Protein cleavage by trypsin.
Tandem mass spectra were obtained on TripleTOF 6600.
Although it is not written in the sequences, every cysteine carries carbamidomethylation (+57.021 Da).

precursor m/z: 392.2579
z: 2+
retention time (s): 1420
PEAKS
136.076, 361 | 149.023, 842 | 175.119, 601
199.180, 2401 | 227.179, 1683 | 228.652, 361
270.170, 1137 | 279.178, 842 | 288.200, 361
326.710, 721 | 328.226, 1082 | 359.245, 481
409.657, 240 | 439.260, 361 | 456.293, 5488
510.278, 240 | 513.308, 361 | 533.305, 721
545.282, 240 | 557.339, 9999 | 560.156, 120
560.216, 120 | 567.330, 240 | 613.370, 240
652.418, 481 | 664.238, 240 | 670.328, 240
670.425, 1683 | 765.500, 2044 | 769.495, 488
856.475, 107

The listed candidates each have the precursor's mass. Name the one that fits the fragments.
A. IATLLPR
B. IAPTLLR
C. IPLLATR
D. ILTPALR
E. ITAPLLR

ILTPALR, candidate D.

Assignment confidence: 99%
Assigned peaks: 175.119 y1, 288.200 y2, 359.245 y3, 456.293 y4, 228.652 y4++, 557.339 y5, 279.178 y5++, 670.425 y6, 227.179 b2, 328.226 b3, 439.260 y4-NH3, 270.170 y5-H2O++, 652.418 y6-H2O, 326.710 y6-H2O++, 199.180 a2